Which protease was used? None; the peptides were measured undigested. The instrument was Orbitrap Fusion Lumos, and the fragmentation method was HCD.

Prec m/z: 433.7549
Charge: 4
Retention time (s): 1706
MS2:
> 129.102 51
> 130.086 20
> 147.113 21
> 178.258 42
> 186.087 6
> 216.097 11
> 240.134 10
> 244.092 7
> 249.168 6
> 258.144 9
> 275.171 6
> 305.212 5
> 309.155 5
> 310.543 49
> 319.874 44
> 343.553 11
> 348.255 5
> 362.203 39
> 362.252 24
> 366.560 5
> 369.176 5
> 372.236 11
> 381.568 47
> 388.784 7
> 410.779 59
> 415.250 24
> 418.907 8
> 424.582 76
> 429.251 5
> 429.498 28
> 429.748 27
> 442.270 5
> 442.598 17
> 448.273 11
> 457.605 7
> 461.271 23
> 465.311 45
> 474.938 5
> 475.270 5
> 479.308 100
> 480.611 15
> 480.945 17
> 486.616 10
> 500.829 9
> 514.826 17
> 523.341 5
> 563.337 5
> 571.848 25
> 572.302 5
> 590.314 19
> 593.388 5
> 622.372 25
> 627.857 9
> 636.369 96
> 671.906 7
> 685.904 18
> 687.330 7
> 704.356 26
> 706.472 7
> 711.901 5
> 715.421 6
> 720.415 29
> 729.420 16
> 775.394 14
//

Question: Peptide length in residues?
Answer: 15 amino acid residues.

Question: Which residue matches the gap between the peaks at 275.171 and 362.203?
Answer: The interval measures 87.032 and matches serine (S), residue mass 87.032.

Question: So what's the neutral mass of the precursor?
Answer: 1730.990 Da; that is (m/z − 1.00728) times 4.

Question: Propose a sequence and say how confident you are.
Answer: LRARLLPHANEVSQK [very strong, 99%]

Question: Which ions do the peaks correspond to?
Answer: [(479.308, "b8++"), (636.369, "b11++"), (424.582, "b11+++"), (410.779, "b7++"), (129.102, "y1-H2O"), (381.568, "b10+++"), (319.874, "b8+++"), (362.203, "y3"), (720.415, "b13-H2O++"), (429.498, "parent-NH3++++"), (429.748, "parent-NH3++++ isotope"), (704.356, "y6"), (571.848, "b10++"), (362.252, "b6++"), (461.271, "y4"), (147.113, "y1"), (130.086, "y1-NH3"), (590.314, "y5"), (685.904, "b12++"), (514.826, "b9++"), (729.420, "b13++"), (775.394, "y7"), (343.553, "b9+++"), (216.097, "internal SQ"), (486.616, "b13+++"), (258.144, "y2-NH3"), (627.857, "b11-NH3++"), (687.330, "y6-NH3"), (457.605, "b12+++"), (706.472, "b6-NH3"), (244.092, "internal NE"), (186.087, "internal AN"), (249.168, "b4++"), (275.171, "y2"), (429.251, "parent-H2O++++"), (563.337, "b10-NH3++"), (593.388, "b5-NH3"), (572.302, "y5-H2O")]

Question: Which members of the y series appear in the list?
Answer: y1, y2, y3, y4, y5, y6 and y7.

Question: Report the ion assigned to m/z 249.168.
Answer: It is b4++ at m/z 249.168: the first 4 residues (LRAR), charge 2+.

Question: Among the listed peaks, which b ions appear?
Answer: b4, b6, b7, b8, b9, b10, b11, b12 and b13.

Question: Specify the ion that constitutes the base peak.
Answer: m/z 479.308 = b8++; the first 8 residues (LRARLLPH), charge 2+.